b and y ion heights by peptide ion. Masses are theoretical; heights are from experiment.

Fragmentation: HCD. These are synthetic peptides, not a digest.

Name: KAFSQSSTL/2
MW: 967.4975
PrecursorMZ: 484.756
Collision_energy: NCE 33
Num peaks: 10
132.102 100 y1
200.139 11 b2
233.150 85 y2
281.653 10 b5 2+
347.208 27 b3
434.240 20 b4
562.298 30 b5
649.330 37 b6
736.362 31 b7
837.410 28 b8

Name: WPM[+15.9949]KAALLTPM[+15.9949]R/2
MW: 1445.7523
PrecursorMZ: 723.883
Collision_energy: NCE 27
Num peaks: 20
175.119 16 y1
284.139 9 b2
419.207 24 y3
431.175 8 b3
508.800 9 y9 2+
520.255 31 y4
559.270 11 b4
582.317 32 y10 2+
630.307 13 b5
630.844 100 y11 2+
633.339 25 y5
746.423 18 y6
814.428 10 b7
817.460 34 y7
888.497 48 y8
927.512 10 b8
1016.592 24 y9
1028.560 8 b9
1163.628 12 y10
1260.680 8 y11

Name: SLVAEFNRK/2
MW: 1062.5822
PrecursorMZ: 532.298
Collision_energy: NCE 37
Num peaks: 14
147.113 2 y1
201.123 100 b2
282.666 2 y4 2+
300.192 18 b3
303.214 3 y2
347.188 4 y5 2+
371.229 2 b4
382.706 18 y6 2+
417.257 8 y3
432.240 12 y7 2+
564.325 35 y4
693.368 36 y5
764.405 91 y6
863.473 45 y7

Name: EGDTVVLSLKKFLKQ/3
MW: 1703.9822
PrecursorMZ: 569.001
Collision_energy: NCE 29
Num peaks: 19
147.076 2 y1
187.071 1 b2
275.171 4 y2
332.213 1 y5 2+
396.261 1 y6 2+
452.803 2 y7 2+
496.319 17 y8 2+
535.324 4 y4
552.861 35 y9 2+
602.395 100 y10 2+
651.929 34 y11 2+
663.419 3 y5
702.453 11 y12 2+
759.966 6 y13 2+
779.964 1 b14 2+
788.477 6 y14 2+
791.514 2 y6
991.630 3 y8
1104.714 2 y9

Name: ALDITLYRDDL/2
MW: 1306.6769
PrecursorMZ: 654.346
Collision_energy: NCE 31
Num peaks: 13
132.102 3 y1
185.128 33 b2
300.155 73 b3
413.239 3 b4
514.287 6 b5
518.257 11 y4
681.320 36 y5
794.404 41 y6
895.452 100 y7
1008.536 25 y8
1061.563 3 b9
1123.563 66 y9
1176.589 3 b10

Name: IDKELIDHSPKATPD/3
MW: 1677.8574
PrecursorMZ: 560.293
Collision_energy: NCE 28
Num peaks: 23
229.118 17 b2
231.098 100 y2
332.145 9 y3
426.714 12 y8 2+
482.759 13 b8 2+
486.256 11 b4
526.275 19 b9 2+
540.770 3 y10 2+
597.312 7 y11 2+
599.340 11 b5
628.330 27 y6
638.848 6 b11 2+
661.833 18 y12 2+
674.367 10 b12 2+
712.424 2 b6
715.362 16 y7
724.891 40 b13 2+
725.880 48 y13 2+
773.417 3 b14 2+
783.394 49 y14 2+
827.451 9 b7
852.421 5 y8
967.448 2 y9

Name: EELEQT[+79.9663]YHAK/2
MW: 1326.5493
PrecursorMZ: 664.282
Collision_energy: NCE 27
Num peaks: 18
147.113 22 y1
218.150 36 y2
259.092 100 b2
355.209 47 y3
372.177 28 b3
414.176 4 y6 2+
478.697 13 y7 2+
501.219 13 b4
518.272 42 y4
535.239 85 y8 2+
599.761 15 y9 2+
629.278 4 b5
699.286 24 y5
827.345 51 y6
956.387 55 y7
1069.471 65 y8
1110.414 6 b8
1181.451 5 b9

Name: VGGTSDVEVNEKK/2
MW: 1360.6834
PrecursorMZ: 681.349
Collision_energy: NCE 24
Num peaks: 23
147.113 16 y1
157.097 6 b2
214.119 5 b3
275.208 20 y2
315.166 18 b4
404.250 5 y3
517.225 24 b6
518.293 20 y4
574.793 15 y10 2+
603.304 80 y11 2+
616.294 12 b7
617.362 23 y5
631.815 100 y12 2+
745.336 10 b8
746.404 38 y6
844.405 10 b9
845.473 29 y7
960.500 31 y8
1047.532 63 y9
1087.490 11 b11
1205.601 6 y11
1215.585 11 b12
1262.622 10 y12

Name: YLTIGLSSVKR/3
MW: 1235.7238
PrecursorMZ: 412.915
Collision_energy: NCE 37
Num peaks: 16
175.119 35 y1
245.161 2 y4 2+
277.155 8 b2
288.677 7 y5 2+
303.214 8 y2
345.219 4 y6 2+
373.730 9 y7 2+
378.202 1 b3
402.282 7 y3
430.272 3 y8 2+
489.314 17 y4
576.346 52 y5
689.430 10 y6
746.452 100 y7
859.536 8 y8
960.584 1 y9

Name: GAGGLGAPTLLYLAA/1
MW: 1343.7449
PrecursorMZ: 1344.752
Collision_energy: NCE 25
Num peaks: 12
484.251 18 b7
581.304 7 b8
682.352 18 b9
795.436 49 b10
861.508 100 y8
908.520 72 b11
932.545 10 y9
989.567 10 y10
1071.583 83 b12
1184.667 89 b13
1216.694 7 y13
1255.704 65 b14

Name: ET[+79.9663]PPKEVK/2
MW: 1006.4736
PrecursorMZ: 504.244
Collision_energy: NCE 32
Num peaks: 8
147.113 64 y1
246.181 29 y2
311.064 19 b2
349.216 81 y6 2+
375.224 15 y3
503.319 8 y4
600.372 73 y5
697.424 100 y6

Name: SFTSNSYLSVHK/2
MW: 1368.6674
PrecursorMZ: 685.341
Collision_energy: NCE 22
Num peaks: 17
147.113 9 y1
235.108 36 b2
284.172 29 y2
336.155 22 b3
383.240 5 y3
470.272 26 y4
517.767 6 y9 2+
568.291 100 y10 2+
583.356 8 y5
624.262 6 b6
641.825 5 y11 2+
746.420 18 y6
833.452 21 y7
947.495 24 y8
1034.526 42 y9
1135.574 62 y10
1223.569 8 b11

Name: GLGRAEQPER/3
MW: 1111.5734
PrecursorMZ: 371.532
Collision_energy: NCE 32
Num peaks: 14
171.113 7 b2
175.119 33 y1
201.111 7 y3 2+
304.162 7 y2
384.235 1 b4
401.214 42 y3
443.230 2 y7 2+
455.272 1 b5
471.741 100 y8 2+
528.283 2 y9 2+
529.273 7 y4
584.315 8 b6
658.315 4 y5
729.353 9 y6